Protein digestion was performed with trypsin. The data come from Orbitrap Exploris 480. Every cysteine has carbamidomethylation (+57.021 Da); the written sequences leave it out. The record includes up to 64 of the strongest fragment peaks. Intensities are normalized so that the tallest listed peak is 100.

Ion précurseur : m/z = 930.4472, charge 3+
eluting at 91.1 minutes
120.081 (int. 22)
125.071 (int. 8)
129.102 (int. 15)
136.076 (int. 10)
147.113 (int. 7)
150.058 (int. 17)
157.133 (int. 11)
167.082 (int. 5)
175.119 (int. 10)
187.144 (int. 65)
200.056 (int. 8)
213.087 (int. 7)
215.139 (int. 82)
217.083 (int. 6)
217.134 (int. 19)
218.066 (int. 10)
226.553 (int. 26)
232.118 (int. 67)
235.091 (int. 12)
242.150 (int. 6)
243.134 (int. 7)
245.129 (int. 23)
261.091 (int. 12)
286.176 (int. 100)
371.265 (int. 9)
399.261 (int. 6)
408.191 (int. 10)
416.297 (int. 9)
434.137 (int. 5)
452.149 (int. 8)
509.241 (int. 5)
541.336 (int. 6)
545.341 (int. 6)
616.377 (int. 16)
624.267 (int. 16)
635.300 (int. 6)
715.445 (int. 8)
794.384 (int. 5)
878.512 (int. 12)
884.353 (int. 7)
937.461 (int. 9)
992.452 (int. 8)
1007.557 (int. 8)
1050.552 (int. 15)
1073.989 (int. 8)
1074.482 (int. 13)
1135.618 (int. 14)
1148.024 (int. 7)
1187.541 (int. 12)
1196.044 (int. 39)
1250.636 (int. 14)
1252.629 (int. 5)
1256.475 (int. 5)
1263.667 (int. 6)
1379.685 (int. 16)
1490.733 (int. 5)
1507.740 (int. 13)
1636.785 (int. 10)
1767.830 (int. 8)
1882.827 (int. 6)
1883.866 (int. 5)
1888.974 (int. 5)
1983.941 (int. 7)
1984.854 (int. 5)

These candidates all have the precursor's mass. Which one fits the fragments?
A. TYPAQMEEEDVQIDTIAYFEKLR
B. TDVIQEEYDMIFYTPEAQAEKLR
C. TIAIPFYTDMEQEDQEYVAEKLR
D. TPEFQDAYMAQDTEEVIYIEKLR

TIAIPFYTDMEQEDQEYVAEKLR, candidate C.

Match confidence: confident
Peak identities: Imm-F 120.081, Imm-Y 136.076, y(1) 175.119, a(2) 187.144, b(2) 215.139, int(TD) 217.083, int(PF-CO) 217.134, int(PF) 245.129, int(ME) 261.091, b(3) 286.176, a(4) 371.265, b(4) 399.261, int(PFY) 408.191, y(3) 416.297, int(PFYT) 509.241, y(4) 545.341, y(5) 616.377, int(PFYTD) 624.267, y(6) 715.445, y(7) 878.512, y(16)++ 992.452, y(8) 1007.557, y(17)++ 1073.989, y(17)++ M+1 1074.482, y(9) 1135.618, y(19)-NH3++ 1187.541, y(19)++ 1196.044, y(10) 1250.636, y(11) 1379.685, y(12) 1507.740, y(13) 1636.785, y(14) 1767.830